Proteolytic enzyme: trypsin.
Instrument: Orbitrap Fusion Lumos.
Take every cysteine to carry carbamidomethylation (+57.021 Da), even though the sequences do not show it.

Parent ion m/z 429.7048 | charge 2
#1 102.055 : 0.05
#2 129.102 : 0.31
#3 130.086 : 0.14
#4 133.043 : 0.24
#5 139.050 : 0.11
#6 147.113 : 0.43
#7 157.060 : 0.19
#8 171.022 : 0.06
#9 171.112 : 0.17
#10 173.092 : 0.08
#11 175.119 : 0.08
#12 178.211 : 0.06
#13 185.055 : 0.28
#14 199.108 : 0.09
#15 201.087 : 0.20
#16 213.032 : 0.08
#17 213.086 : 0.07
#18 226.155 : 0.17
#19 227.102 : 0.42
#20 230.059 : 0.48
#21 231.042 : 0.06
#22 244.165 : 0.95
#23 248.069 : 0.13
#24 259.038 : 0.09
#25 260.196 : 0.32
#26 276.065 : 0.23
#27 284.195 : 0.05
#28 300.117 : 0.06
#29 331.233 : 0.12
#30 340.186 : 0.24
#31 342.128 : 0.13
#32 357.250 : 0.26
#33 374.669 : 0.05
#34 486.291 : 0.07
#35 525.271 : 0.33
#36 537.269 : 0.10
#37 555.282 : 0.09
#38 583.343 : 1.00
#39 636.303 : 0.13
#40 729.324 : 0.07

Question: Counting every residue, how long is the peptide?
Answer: The peptide has 7 residues.

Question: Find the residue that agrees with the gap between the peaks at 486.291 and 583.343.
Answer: Gap: 97.052 | Match: proline (P) | Residue mass: 97.053

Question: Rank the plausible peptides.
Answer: CDPELPK, firm

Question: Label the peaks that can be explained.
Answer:
* 102.055 = imm. E
* 129.102 = y1-18
* 130.086 = y1-17
* 133.043 = a1
* 147.113 = y1
* 199.108 = int PE-28
* 213.086 = int DP
* 226.155 = y2-18
* 227.102 = int PE
* 244.165 = y2
* 248.069 = a2
* 276.065 = b2
* 340.186 = int PEL
* 342.128 = int DPE
* 357.250 = y3
* 486.291 = y4
* 583.343 = y5